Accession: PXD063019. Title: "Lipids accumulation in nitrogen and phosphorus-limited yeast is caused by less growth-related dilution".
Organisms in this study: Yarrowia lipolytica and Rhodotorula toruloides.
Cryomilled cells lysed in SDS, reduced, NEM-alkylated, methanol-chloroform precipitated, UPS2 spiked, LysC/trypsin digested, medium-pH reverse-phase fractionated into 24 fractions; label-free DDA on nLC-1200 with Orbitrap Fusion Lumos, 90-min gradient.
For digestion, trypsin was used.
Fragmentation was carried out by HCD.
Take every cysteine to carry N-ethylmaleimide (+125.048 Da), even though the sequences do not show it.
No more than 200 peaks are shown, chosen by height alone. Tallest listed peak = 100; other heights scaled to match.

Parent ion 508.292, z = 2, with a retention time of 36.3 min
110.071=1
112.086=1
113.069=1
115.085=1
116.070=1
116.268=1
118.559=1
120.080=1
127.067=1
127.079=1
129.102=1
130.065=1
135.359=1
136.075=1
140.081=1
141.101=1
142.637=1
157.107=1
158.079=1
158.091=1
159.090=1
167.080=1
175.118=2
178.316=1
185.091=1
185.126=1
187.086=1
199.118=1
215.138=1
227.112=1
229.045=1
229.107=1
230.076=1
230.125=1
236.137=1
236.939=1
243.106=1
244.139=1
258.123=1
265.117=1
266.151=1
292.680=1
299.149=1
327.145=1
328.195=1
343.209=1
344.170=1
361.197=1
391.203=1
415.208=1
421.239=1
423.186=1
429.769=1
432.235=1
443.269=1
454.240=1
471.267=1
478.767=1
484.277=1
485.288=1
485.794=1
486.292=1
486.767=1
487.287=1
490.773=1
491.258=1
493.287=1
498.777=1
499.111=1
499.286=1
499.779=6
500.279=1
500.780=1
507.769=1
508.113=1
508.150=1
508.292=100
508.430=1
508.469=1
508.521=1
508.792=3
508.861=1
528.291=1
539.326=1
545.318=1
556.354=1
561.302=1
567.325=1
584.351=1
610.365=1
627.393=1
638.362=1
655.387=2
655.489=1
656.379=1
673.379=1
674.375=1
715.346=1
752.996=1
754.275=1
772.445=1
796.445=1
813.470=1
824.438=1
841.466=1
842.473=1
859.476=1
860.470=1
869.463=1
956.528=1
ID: RSVQLAWR
P(correct): 99%
Explained intensity: 91% | Cleavages seen: 7 of 7 | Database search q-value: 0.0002 | Measured neutral mass: 1014.569 Da
Matched peaks: 112.09 Imm-R-NH3, 157.11 y1-H2O+, 158.09 y1-NH3+, 159.09 Imm-W, 175.12 y1+, 185.13 internal LA, 227.11 b2-NH3+, 236.14 b4++, 244.14 b2+, 258.12 internal AW, 292.68 b5++, 328.20 b6++, 343.21 b3+, 344.17 y2-NH3+, 361.20 y2+, 415.21 y3-NH3+, 421.24 b7++, 432.24 y3+, 443.27 a4+, 454.24 b4-NH3+, 471.27 b4+, 499.29 parent-H2O++, 499.78 parent-NH3++, 500.28 parent-NH3++ isotope, 500.78 parent-NH3++ 2nd isotope, 508.29 parent++, 528.29 y4-NH3+, 545.32 y4+, 556.35 a5+, 567.33 b5-NH3+, 584.35 b5+, 627.39 a6+, 638.36 b6-NH3+, 655.39 b6+, 673.38 y5+, 772.45 y6+, 813.47 a7+, 824.44 b7-NH3+, 841.47 b7+, 842.47 b7+ isotope, 859.48 y7+